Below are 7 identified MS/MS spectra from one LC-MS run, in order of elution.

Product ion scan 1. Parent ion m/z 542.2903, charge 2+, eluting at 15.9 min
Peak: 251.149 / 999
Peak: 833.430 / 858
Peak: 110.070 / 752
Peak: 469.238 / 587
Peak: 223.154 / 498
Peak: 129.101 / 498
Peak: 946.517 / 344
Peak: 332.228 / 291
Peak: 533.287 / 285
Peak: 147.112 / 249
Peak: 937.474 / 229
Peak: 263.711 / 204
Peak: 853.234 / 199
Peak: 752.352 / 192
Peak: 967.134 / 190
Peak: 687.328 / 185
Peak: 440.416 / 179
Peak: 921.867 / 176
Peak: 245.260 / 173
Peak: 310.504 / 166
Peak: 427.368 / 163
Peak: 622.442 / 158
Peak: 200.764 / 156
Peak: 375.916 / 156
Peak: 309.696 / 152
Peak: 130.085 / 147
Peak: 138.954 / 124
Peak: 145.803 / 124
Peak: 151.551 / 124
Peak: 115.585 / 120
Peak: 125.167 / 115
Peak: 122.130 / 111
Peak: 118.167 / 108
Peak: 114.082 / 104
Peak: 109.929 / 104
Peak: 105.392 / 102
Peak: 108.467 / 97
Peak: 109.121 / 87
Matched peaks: 147.112: y1 +K, 332.228: y3 +GK, 833.430: y7, 946.517: y8 +L, 251.149: b2 +HL, 752.352: b6, 937.474: b8 +GK, 469.238: b8^2, 129.101: y1-H2O, 130.085: y1-NH3, 223.154: a2, 533.287: precursor-H2O^2, 110.070: imm. H
Peptide matches:
1. HLEKEDGKK [0.95]
Mass error: -5.5 ppm; Intensity explained: 62%; Backbone bonds with an ion: 4 of 8; Stretches of unproven order: E3-D6, G7-K8

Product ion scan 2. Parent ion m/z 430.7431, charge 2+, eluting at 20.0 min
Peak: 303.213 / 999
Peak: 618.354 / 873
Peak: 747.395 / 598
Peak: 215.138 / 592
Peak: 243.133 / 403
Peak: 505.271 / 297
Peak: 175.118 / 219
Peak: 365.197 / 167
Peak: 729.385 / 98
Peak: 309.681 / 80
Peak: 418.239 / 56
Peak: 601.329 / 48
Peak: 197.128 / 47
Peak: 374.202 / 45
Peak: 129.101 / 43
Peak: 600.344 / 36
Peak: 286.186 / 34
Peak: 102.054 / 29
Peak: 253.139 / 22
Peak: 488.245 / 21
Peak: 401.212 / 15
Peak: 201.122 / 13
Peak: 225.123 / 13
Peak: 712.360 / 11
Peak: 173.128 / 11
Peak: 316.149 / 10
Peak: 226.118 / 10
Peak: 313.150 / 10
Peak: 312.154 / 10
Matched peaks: 175.118: y1 +R, 303.213: y2 +K, 418.239: y3 +D, 505.271: y4 +S, 253.139: y4^2, 618.354: y5 +L, 309.681: y5^2, 747.395: y6 +E, 374.202: y6^2, 243.133: b2 +IE, 286.186: y2-NH3, 401.212: y3-NH3, 488.245: y4-NH3, 600.344: y5-H2O, 601.329: y5-NH3, 729.385: y6-H2O, 365.197: y6-H2O^2, 225.123: b2-H2O, 215.138: a2, 173.128: LS-CO internal, 201.122: LS internal, 316.149: LSD internal, 102.054: imm. E
Peptide matches:
1. IELSDKR [0.99]
Mass error: -5.4 ppm; Intensity explained: 97%; Backbone bonds with an ion: 6 of 6; Stretches of unproven order: none

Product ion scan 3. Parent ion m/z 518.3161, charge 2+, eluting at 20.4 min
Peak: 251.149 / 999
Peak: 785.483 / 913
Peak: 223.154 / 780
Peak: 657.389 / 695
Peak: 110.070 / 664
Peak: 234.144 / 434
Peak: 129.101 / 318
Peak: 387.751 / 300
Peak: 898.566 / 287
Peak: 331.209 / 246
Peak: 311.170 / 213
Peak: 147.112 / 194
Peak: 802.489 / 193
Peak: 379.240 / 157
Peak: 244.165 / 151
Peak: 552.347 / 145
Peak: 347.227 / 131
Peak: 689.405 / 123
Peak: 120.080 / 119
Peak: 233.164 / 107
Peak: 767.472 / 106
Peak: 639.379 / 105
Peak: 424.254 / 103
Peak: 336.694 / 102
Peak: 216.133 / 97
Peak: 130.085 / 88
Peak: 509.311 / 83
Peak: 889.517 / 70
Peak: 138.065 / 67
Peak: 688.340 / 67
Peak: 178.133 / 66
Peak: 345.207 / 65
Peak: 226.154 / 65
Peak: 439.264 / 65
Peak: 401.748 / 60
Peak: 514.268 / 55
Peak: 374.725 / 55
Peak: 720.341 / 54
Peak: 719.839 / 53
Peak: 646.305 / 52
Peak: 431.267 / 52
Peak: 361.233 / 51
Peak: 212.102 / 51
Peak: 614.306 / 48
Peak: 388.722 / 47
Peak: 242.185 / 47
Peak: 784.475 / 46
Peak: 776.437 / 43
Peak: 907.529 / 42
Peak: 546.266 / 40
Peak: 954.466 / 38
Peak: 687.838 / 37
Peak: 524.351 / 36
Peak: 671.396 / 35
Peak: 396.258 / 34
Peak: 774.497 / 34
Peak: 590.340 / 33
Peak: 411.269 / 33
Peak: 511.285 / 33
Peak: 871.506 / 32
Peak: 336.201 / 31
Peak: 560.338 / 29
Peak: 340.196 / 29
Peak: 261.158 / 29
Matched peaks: 147.112: y1 +K, 234.144: y2 +S, 347.227: y3 +L, 560.338: y5 +NV, 657.389: y6 +P, 785.483: y7 +K, 898.566: y8 +L, 251.149: b2 +HL, 379.240: b3 +K, 590.340: b5 +PN, 689.405: b6 +V, 345.207: b6^2, 802.489: b7 +L, 401.748: b7^2, 889.517: b8 +S, 129.101: y1-H2O, 130.085: y1-NH3, 216.133: y2-H2O, 639.379: y6-H2O, 767.472: y7-H2O, 361.233: b3-H2O, 671.396: b6-H2O, 336.201: b6-H2O^2, 336.694: b6-NH3^2, 784.475: b7-H2O, 871.506: b8-H2O, 223.154: a2, 774.497: a7, 509.311: precursor-H2O^2, 212.102: PN internal, 226.154: KP internal, 242.185: LK internal, 311.170: PNV internal, 340.196: KPN internal, 424.254: PNVL internal, 439.264: KPNV internal, 511.285: PNVLS internal, 110.070: imm. H
Peptide matches:
1. HLKPNVLSK [0.99]
Mass error: -5.8 ppm; Intensity explained: 79%; Backbone bonds with an ion: 8 of 8; Stretches of unproven order: none

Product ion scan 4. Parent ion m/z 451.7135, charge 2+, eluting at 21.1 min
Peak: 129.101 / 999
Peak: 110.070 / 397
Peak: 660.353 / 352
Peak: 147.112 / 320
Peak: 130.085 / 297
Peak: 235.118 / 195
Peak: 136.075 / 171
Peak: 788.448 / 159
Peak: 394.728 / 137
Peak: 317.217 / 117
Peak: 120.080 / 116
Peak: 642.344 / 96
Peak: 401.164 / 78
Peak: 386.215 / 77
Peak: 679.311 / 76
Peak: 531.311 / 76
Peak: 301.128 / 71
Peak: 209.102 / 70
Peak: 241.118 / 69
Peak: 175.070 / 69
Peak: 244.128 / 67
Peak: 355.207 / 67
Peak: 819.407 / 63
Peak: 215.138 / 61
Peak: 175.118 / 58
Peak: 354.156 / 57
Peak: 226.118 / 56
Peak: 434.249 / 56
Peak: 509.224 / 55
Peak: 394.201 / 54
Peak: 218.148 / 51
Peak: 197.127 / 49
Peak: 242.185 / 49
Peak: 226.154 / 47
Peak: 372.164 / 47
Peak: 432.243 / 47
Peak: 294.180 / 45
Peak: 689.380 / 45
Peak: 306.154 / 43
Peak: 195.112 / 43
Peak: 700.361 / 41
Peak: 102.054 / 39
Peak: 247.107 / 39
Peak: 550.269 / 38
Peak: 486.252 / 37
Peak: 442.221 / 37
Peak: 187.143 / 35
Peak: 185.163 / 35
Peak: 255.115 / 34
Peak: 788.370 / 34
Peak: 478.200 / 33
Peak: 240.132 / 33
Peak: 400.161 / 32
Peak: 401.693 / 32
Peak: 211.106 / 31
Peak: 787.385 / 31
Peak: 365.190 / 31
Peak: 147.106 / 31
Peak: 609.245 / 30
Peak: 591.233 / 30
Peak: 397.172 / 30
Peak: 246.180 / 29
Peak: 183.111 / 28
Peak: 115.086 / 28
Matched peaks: 147.112: y1 +K, 294.180: y2 +F, 700.361: y5 +DKY, 787.385: y6 +S, 394.201: y6^2, 609.245: b5, 129.101: y1-H2O, 130.085: y1-NH3, 591.233: b5-H2O, 175.070: a2, 120.080: imm. F, 136.075: imm. Y
Peptide matches:
1. DSDKYFK [0.90]
Mass error: -6.3 ppm; Intensity explained: 38%; Backbone bonds with an ion: 4 of 6; Stretches of unproven order: D3-Y5
Looks chimeric with: IKEVDGIK [z=2] - 242.185: b2, 317.217: y3, 432.243: y4, 531.311: y5, 642.344: b6, 660.353: y6, 788.448: y7

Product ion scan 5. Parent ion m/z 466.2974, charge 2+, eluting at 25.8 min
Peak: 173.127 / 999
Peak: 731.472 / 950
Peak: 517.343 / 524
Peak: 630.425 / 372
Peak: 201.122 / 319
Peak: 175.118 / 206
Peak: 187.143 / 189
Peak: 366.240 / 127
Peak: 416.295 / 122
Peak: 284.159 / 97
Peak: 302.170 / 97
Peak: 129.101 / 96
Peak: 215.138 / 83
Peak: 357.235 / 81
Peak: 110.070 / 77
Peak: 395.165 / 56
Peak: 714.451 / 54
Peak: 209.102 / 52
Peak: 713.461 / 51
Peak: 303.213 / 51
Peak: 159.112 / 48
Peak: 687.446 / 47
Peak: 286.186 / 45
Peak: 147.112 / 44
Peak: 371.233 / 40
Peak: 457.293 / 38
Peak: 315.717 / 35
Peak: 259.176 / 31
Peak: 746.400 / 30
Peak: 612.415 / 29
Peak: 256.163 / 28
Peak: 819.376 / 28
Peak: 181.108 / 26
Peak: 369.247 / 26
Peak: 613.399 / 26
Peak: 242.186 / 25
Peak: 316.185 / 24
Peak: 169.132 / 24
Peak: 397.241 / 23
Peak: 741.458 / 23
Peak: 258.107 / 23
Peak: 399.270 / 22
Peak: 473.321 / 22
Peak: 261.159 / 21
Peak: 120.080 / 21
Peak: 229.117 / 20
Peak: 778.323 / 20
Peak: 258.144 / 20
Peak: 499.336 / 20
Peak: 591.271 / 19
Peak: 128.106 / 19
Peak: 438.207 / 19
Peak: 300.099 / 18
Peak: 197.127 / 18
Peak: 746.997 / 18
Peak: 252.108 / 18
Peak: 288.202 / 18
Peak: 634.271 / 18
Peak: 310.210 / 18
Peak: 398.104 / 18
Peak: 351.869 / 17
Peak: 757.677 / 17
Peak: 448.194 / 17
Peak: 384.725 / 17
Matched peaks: 175.118: y1 +R, 303.213: y2 +K, 416.295: y3 +L, 517.343: y4 +T, 259.176: y4^2, 630.425: y5 +L, 315.717: y5^2, 731.472: y6 +T, 366.240: y6^2, 201.122: b2 +SL, 302.170: b3 +T, 286.186: y2-NH3, 399.270: y3-NH3, 499.336: y4-H2O, 612.415: y5-H2O, 613.399: y5-NH3, 713.461: y6-H2O, 714.451: y6-NH3, 357.235: y6-H2O^2, 284.159: b3-H2O, 397.241: b4-H2O, 173.127: a2, 457.293: precursor-H2O^2, 187.143: LT-CO internal, 197.127: LT-H2O internal, 215.138: LT internal, 242.186: LK internal, 316.185: TLT internal
Peptide matches:
1. SLTLTLKR [0.99]
Mass error: -6.4 ppm; Intensity explained: 82%; Backbone bonds with an ion: 6 of 7; Stretches of unproven order: S1-L2

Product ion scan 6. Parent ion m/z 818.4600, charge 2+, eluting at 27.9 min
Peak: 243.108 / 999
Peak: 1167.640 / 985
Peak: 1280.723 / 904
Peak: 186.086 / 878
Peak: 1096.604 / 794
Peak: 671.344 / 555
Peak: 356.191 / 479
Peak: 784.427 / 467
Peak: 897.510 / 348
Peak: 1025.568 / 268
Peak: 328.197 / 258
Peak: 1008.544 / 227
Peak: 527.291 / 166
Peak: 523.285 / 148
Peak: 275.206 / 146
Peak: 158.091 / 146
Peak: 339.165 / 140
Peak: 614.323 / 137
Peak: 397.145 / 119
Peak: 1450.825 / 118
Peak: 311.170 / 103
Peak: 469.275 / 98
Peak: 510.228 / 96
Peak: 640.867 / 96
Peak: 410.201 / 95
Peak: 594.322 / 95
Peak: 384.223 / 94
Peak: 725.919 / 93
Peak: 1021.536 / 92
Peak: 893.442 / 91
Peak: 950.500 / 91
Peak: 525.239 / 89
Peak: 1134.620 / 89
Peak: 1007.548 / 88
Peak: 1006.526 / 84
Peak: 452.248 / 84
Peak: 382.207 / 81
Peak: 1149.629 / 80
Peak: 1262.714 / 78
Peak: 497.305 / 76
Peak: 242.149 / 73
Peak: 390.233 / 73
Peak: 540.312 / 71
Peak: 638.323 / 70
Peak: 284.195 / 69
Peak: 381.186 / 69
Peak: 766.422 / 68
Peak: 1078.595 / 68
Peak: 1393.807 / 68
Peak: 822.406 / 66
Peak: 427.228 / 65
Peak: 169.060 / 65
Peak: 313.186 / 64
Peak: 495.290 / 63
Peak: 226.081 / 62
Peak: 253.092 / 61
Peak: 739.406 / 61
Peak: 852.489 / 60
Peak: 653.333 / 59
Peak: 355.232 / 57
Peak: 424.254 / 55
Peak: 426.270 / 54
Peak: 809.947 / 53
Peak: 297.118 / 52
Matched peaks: 275.206: y2 +KK, 390.233: y3 +D, 527.291: y4 +H, 614.323: y5 +S, 671.344: y6 +G, 784.427: y7 +I, 897.510: y8 +I, 1025.568: y9 +Q, 1096.604: y10 +A, 1167.640: y11 +A, 1280.723: y12 +L, 640.867: y12^2, 1393.807: y13 +I, 1450.825: y14 +G, 725.919: y14^2, 186.086: b2 +NA, 243.108: b3 +G, 356.191: b4 +I, 469.275: b5 +L, 540.312: b6 +A, 739.406: b8 +AQ, 852.489: b9 +I, 653.333: y6-H2O, 766.422: y7-H2O, 1008.544: y9-NH3, 1078.595: y10-H2O, 1149.629: y11-H2O, 1262.714: y12-H2O, 169.060: b2-NH3, 226.081: b3-NH3, 339.165: b4-NH3, 452.248: b5-NH3, 523.285: b6-NH3, 594.322: b7-NH3, 158.091: a2, 328.197: a4, 809.947: precursor-NH3^2, 242.149: QI internal, 253.092: HD internal, 284.195: GIL internal, 313.186: AQI internal, 355.232: QII internal, 381.186: HDK internal, 384.223: LAAQ internal, 397.145: GSHD internal, 426.270: AQII internal
Peptide matches:
1. NAGILAAQIIGSHDKK [0.99]
Mass error: -3.0 ppm; Intensity explained: 88%; Backbone bonds with an ion: 13 of 15; Stretches of unproven order: N1-A2

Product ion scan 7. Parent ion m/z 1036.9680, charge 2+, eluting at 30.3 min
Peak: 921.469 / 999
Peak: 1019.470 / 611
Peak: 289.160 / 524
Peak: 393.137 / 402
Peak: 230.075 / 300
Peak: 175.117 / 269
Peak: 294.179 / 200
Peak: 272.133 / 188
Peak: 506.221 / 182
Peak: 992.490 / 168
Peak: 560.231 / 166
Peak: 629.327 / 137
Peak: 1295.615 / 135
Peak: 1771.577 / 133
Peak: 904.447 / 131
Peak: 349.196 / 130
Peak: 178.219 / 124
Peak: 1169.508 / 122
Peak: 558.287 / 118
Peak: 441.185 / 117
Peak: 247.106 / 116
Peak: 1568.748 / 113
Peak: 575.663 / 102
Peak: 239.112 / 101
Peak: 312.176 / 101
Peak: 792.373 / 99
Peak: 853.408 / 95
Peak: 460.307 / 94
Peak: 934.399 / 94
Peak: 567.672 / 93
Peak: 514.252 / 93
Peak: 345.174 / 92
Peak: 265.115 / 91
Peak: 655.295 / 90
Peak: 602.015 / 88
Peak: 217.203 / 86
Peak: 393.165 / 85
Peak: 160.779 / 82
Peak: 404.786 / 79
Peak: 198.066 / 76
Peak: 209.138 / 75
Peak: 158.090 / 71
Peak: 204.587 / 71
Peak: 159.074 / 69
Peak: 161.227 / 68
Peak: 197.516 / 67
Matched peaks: 294.179: y2 +FK, 558.287: y4 +YT, 629.327: y5 +A, 992.490: y8 +VYT, 441.185: b4, 934.399: b9, 1295.615: y11-CH4SO, 1568.748: y14-CH4SO
Peptide matches:
1. GM[Oxidation]VHTTAGYM[Oxidation]VYTAYTFK [0.90]
Mass error: -8.1 ppm; Intensity explained: 15%; Backbone bonds with an ion: 6 of 17; Stretches of unproven order: G1-H4, T5-Y9, V11-T13, Y15-T16, F17-K18

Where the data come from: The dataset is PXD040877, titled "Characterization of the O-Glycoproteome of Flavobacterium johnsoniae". Organism of origin: Flavobacterium johnsoniae UW101. Sample details: strain: UW101; material: soluble fraction; extract: SDS-PAGE gel bands, trypsin digest. The digest was prepared with trypsin. Spectra were acquired on Orbitrap Fusion Lumos.